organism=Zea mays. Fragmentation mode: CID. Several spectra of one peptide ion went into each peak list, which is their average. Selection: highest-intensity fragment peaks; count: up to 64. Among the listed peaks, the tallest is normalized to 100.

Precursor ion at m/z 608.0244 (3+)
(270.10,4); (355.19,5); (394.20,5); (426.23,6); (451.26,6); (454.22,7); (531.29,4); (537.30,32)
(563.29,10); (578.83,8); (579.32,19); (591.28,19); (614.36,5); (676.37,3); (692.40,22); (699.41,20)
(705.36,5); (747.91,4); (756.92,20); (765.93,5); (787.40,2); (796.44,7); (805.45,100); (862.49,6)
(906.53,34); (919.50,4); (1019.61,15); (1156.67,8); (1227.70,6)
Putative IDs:
* VLPDGLAHLTLLQYLR, almost certain
Calculated mass: 1821.0513 Da
Explained peaks: internal PDG (270.10), y3 (451.26), internal PDGLA (454.22), y14^3 (537.30), y9^2 (578.83), y4 (579.32), internal PDGLAH (591.28), y10^2 (614.36), y5 (692.40), y12^2 (699.41), y13-H2O^2 (747.91), y13^2 (756.92), y14-H2O^2 (796.44), y14^2 (805.45), y7 (906.53), y8 (1019.61), y9 (1156.67), y10 (1227.70)